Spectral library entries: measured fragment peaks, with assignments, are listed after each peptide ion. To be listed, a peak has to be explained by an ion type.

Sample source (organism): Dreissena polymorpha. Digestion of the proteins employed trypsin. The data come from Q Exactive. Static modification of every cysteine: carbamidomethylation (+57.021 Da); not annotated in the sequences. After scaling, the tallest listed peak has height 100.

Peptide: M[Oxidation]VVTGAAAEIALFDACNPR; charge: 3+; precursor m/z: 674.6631
175.119=70 <y1>
219.115=28 <a2>
247.108=21 <b2>
255.146=18 <y2-17>
272.171=26 <y2>
346.179=18 <b3>
546.243=22 <y4>
575.287=19 <b6>
617.284=76 <y5>
646.323=32 <b7>
717.366=33 <b8>
732.304=59 <y6>
846.404=70 <b9>
879.375=100 <y7>
992.456=59 <y8>
1063.493=39 <y9>
Assignment confidence: firm, 99%

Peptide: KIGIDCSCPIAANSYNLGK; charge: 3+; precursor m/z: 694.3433
147.113=42 <y1>
186.124=19 <y2-18>
204.134=26 <y2>
282.182=16 <b3-17>
317.218=21 <y3>
431.260=29 <y4>
527.315=20 <b5>
594.320=25 <y5>
681.363=34 <y6>
687.347=23 <b6>
774.380=25 <b7>
778.360=11 <y7-17>
795.395=36 <y7>
866.438=66 <y8>
916.412=10 <b8-18>
934.413=89 <b8>
937.470=100 <y9>
1147.596=18 <y11>
1148.595=25 <y11 13C>
Assignment confidence: firm, 99%

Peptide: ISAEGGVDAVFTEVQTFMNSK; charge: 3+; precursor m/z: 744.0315
171.113=17 <internal AV>
173.092=28 <internal AE-28>
173.128=16 <a2>
183.113=47 <b2-18>
201.087=28 <internal AE>
201.124=71 <b2>
228.132=18 <internal VQ>
229.118=15 <internal EV>
231.116=40 <y4-18^2>
234.145=28 <y2>
244.094=18 <internal EGG>
244.166=15 <a3>
249.124=21 <internal FT>
348.189=57 <y3>
401.202=18 <b4>
419.199=19 <y7-18^2>
479.227=88 <y4>
626.298=56 <y5>
711.332=23 <b8-18>
727.341=100 <y6>
729.338=26 <b8>
838.391=63 <y7-17>
855.406=56 <y7>
881.425=21 <b10-18>
899.447=29 <b10>
906.445=43 <y17-18^2>
954.478=83 <y8>
1184.567=25 <y10>
Assignment confidence: firm, 99%

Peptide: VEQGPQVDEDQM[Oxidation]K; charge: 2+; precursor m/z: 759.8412
129.102=35 <y1-18>
147.112=19 <y1>
186.087=21 <internal QG>
201.124=81 <a2>
226.119=41 <internal PQ>
229.118=58 <b2>
230.148=11 <y2-64>
240.098=24 <internal EQ-18>
258.108=8 <internal EQ>
283.139=51 <internal QGP>
294.147=33 <y2>
325.188=7 <internal PQV>
357.174=11 <b3>
358.207=8 <y3-64>
373.135=7 <internal EDQ>
404.195=20 <y3-18>
405.179=26 <y3-17>
411.196=6 <internal QGPQ>
422.205=17 <y3>
473.234=23 <y4-64>
493.239=11 <b5-18>
537.233=21 <y4>
553.243=21 <y9^2>
602.278=10 <y5-64>
621.291=6 <b6-18>
636.776=21 <y11-18^2>
666.270=18 <y5>
717.306=68 <y6-64>
781.302=100 <y6>
816.369=34 <y7-64>
880.374=45 <y7>
991.410=8 <y8-17>
1041.478=47 <y9-64>
1098.505=57 <y10-64>
1105.486=37 <y9>
1162.505=46 <y10>
1273.548=7 <y11-17>
Assignment confidence: firm, 99%

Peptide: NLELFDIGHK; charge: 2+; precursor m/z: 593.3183
84.045=14 <Imm-E-18>
84.081=28 <Imm-K-17>
86.097=100 <Imm-L/I>
87.056=5 <a1>
88.040=10 <Imm-D>
102.056=17 <Imm-E>
110.072=28 <Imm-H>
120.081=42 <Imm-F>
129.102=31 <y1-18>
130.086=10 <y1-17>
147.113=17 <y1>
195.089=6 <internal GH>
200.139=73 <a2>
211.108=7 <b2-17>
215.139=12 <internal LE-28>
228.134=36 <b2>
243.133=9 <internal LE>
263.103=5 <internal FD>
266.161=8 <y2-18>
284.171=10 <y2>
341.193=18 <y3>
357.177=15 <b3>
454.278=16 <y4>
569.304=9 <y5>
716.374=17 <y6>
829.459=17 <y7>
940.490=11 <y8-18>
958.498=24 <y8>
Assignment confidence: firm, 99%

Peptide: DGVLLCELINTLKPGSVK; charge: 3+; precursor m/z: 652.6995
147.113=12 <y1>
173.055=20 <b2>
199.180=28 <internal LL-28>
215.139=10 <internal TL>
227.175=12 <internal LL>
243.133=7 <internal EL>
244.128=35 <a3>
262.085=14 <internal CE-28>
272.124=100 <b3>
274.122=19 <internal LC>
290.080=47 <internal CE>
311.170=6 <internal INT-18>
329.181=8 <internal INT>
341.181=9 <internal PGSV>
357.211=6 <a4>
385.208=14 <b4>
387.207=7 <internal LLC>
390.232=5 <y4>
403.164=72 <internal LCE>
469.276=15 <y5-18>
472.281=5 <y9^2>
487.287=99 <y5>
516.246=26 <internal LLCE>
528.823=5 <y10^2>
585.369=7 <y11^2>
615.384=27 <y6>
649.888=8 <y12^2>
728.467=13 <y7>
729.901=24 <y13^2>
786.444=13 <y14^2>
829.518=20 <y8>
925.537=8 <y9-18>
926.532=14 <y9-17>
943.556=61 <y9>
1056.639=38 <y10>
1169.727=17 <y11>
1298.768=12 <y12>
1458.794=6 <y13>
Assignment confidence: firm, 99%